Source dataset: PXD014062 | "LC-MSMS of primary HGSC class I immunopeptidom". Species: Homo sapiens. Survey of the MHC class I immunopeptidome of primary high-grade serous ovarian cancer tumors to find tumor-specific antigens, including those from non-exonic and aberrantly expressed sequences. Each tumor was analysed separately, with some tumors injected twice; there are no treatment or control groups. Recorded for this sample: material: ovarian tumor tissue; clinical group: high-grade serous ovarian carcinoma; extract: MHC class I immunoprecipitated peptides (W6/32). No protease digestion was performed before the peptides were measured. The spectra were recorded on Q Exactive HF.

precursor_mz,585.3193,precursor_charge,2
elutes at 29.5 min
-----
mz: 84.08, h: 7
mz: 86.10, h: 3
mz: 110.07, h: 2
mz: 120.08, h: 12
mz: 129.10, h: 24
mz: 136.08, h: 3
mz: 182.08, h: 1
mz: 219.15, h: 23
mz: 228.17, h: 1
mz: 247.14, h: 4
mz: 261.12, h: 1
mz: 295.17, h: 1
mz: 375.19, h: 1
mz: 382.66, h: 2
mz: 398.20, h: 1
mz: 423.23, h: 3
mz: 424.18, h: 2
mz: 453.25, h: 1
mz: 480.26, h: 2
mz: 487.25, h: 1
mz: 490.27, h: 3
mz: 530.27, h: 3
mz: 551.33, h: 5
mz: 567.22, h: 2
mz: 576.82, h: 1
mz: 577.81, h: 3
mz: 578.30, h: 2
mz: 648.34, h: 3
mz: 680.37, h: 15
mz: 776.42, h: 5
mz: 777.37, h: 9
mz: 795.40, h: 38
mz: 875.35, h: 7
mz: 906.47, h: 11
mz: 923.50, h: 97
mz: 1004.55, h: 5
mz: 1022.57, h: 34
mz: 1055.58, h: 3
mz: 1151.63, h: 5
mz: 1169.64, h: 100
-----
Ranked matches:
  FVKDEKTRF (confidence 0.99)
Modifications: none; Molecular formula: C54H84N14O15; Bond coverage: 7 of 8; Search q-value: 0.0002; Measured neutral mass: 1168.624 Da; Order not fixed by the main ion series: T7-R8
Peaks accounted for:
precursor	1169.64
y7	923.50
y6	795.40
y8	1022.57
a2	219.15
y5	680.37
F immonium	120.08
y7-NH3	906.47
K-NH3 immonium	84.08
y4	551.33
b8	1004.55
b2	247.14
y3	423.23
b4	490.27
y7-H2O++	453.25
y6++	398.20
int VK	228.17